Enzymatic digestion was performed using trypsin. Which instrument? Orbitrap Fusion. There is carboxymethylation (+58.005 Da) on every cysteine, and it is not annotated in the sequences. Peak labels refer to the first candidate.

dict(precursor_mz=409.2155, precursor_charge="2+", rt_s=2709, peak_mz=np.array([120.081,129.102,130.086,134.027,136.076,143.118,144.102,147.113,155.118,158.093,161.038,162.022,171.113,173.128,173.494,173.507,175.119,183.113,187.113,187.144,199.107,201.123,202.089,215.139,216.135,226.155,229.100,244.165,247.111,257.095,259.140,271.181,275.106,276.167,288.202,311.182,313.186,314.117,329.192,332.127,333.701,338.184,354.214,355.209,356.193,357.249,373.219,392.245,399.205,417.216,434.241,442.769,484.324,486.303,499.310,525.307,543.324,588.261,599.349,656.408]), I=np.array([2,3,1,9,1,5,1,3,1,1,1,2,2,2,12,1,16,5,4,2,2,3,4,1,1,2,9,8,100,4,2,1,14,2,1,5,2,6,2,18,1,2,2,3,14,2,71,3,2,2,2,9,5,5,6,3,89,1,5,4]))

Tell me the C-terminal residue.
Arginine, written R.

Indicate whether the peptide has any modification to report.
No, none.

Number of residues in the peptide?
Its length is 7 residues.

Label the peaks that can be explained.
175.119  y1 +R
276.167  y2 +T
373.219  y3 +P
486.303  y4 +I
543.324  y5 +G
656.408  y6 +L
275.106  b2 +CL
332.127  b3 +G
158.093  y1-NH3
259.140  y2-NH3
355.209  y3-H2O
356.193  y3-NH3
257.095  b2-H2O
314.117  b3-H2O
134.027  a1
247.111  a2
143.118  int(LG-CO)
171.113  int(LG)
199.107  int(PT)

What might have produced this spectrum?
* CLGIPTR - 0.99